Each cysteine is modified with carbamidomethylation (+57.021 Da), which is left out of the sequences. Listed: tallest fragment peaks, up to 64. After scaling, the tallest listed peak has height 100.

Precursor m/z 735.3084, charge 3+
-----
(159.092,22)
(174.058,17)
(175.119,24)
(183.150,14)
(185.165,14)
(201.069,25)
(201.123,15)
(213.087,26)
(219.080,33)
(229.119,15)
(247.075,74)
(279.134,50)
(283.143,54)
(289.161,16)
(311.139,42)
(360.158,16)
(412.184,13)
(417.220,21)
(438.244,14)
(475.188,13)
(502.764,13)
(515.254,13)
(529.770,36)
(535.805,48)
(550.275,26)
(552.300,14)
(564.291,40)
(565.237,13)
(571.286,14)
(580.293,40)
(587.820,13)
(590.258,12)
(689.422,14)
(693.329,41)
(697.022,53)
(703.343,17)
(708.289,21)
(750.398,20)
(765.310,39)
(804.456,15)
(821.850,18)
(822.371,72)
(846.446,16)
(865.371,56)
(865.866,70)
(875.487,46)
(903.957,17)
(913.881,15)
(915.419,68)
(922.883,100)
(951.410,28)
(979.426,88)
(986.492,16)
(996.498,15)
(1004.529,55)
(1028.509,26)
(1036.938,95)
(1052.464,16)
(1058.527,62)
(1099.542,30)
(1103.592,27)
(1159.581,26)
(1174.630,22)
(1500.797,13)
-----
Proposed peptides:
- MDLDSINPDETEEEFQNR, carrying a sodium ion in place of a proton (+21.982 Da) at an undetermined site, 90%
Precursor neutral mass: 2202.903 Da
Fragment ions: y1+ = 175.12, int(SI) = 201.12, a2+ = 219.08, int(DL) = 229.12, b2+ = 247.08, y2+ = 289.16, b3+ = 360.16, y3+ = 417.22, b4+ = 475.19, y4+ = 564.29, y5+ = 693.33, y11++ = 708.29, y12++ = 765.31, y13++ = 821.85, y6+ = 822.37, y14++ = 865.37, y14++ 13C = 865.87, y15-H2O++ = 913.88, y15++ = 922.88, y7+ = 951.41, y16++ = 979.43, y17++ = 1036.94, y8+ = 1052.46

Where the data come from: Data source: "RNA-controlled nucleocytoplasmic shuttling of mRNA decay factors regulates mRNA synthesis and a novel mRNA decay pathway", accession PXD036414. Sample from Saccharomyces cerevisiae. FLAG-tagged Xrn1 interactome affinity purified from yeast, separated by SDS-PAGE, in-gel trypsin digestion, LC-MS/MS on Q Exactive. The sample: treatment: anti-FLAG pull-down (bait Xrn1-FLAG); extract: SDS-PAGE in-gel tryptic digest. The enzyme used for digestion was trypsin. The mass spectrometer used was Q Exactive, with HCD as the fragmentation method.